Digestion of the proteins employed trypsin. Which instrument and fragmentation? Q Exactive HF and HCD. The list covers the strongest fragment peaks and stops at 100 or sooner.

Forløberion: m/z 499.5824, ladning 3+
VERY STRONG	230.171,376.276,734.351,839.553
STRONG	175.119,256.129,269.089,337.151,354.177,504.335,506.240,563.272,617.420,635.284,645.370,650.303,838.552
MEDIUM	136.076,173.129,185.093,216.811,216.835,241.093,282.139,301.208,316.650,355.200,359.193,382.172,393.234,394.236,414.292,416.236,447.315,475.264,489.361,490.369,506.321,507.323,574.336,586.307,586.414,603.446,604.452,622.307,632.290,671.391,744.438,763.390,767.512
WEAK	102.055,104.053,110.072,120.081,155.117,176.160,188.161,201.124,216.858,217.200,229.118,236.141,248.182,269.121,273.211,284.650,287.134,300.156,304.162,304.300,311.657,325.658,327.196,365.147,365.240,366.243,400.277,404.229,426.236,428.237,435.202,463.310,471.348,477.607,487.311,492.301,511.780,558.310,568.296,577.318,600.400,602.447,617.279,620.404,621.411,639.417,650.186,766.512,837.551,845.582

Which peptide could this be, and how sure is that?
[TMT6plex]-EGM[Oxidation]SIVEAMER (99%)

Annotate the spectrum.
ion	m/z
E immonium	102.055
M immonium	104.053
y1	175.119
tag ion	230.171
y2-NH3	287.134
int. VEA	300.156
y2	304.162
b2	416.236
y3	435.202
y4	506.240
b3	563.272
b4-CH4SO	586.307
y5-H2O	617.279
a4	622.307
b4-H2O	632.290
y5	635.284
b4	650.303
y6	734.351
b5	763.390